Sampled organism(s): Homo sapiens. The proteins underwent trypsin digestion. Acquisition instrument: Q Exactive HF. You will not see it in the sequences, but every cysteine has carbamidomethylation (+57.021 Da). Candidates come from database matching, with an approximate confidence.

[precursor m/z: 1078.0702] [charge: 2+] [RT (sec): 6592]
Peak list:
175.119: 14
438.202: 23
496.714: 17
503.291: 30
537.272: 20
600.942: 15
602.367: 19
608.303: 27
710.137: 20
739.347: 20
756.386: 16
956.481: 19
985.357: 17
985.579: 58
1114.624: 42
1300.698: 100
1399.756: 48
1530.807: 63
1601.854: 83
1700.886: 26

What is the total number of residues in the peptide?
Residues: 20.

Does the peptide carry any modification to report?
The answer is yes: acetylation on K17.

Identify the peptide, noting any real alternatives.
NSGPVVAMVWEGLNVVK[Acetyl]TGR
Confidence: high
Other candidates: none

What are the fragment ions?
[(175.119, "y1"), (438.202, "b5-NH3"), (503.291, "y4"), (537.272, "b6-NH3"), (602.367, "y5"), (608.303, "b7-NH3"), (739.347, "b8-NH3"), (985.579, "y9"), (1114.624, "y10"), (1300.698, "y11"), (1399.756, "y12"), (1530.807, "y13"), (1601.854, "y14"), (1700.886, "y15")]

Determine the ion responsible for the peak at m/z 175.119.
m/z 175.119 is labelled y1, which refers to the last residue (R), charge 1+.

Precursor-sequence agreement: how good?
Theoretical m/z = 1078.0701, thus error = +0.1 ppm.